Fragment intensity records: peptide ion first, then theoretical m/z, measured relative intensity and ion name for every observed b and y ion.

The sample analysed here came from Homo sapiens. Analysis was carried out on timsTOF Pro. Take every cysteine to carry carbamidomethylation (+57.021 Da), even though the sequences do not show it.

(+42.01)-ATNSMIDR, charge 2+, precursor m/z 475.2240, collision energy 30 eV
329.146	60	b3
534.270	77	y4
621.302	100	y5
660.302	30	b6
775.329	53	b7
836.393	55	y7

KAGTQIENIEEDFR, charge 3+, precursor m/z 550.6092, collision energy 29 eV
322.187	88	y2
358.208	54	b4
421.722	61	b8++
437.214	52	y3
486.267	36	b5
566.257	44	y4
599.351	100	b6
695.299	97	y5
728.394	44	b7
808.384	49	y6
842.437	31	b8
922.427	59	y7
955.521	47	b9
1051.469	24	y8

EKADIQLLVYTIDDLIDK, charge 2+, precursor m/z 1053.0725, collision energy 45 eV
488.308	65	y4
557.293	89	b5
603.335	56	y5
685.352	21	b6
718.362	90	y6
798.436	100	b7
831.446	90	y7
932.494	77	y8
1010.588	56	b9
1095.557	44	y9
1173.651	81	b10
1194.625	48	y10

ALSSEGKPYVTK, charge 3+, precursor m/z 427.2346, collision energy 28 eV
248.160	70	y2
347.229	56	y3
548.288	52	y10++
604.830	61	y11++
607.345	100	y5
792.461	44	y7
921.504	27	y8
1095.568	39	y10

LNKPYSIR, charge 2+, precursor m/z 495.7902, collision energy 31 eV
375.235	28	y3
538.298	23	y4
635.351	100	y5
763.446	31	y6
877.489	38	y7

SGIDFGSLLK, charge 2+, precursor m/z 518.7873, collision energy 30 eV
260.197	88	y2
460.313	56	y4
517.334	90	y5
520.240	55	b5
664.403	100	y6
779.430	89	y7
892.514	43	y8
949.535	48	y9

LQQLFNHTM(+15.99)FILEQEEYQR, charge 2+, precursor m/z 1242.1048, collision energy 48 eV
466.241	55	y3
630.361	61	b5
724.326	100	y5
852.385	71	y6
881.463	70	b7

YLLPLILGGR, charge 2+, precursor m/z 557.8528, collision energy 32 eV
277.155	34	b2
402.246	33	y4
515.330	51	y5
600.376	37	b5
628.414	26	y6
725.467	100	y7
838.551	46	y8

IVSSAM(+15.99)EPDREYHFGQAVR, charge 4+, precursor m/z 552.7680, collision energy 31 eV
530.305	53	y5
551.763	100	b10++
631.823	68	y10++
677.373	56	y6
737.863	40	y12++
802.384	72	y13++
814.432	47	y7
875.902	76	y14++
977.495	33	y8
998.453	59	y17++

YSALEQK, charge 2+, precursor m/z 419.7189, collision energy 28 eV
275.171	42	y2
404.214	50	y3
435.224	81	b4
517.298	50	y4
588.335	100	y5
675.367	87	y6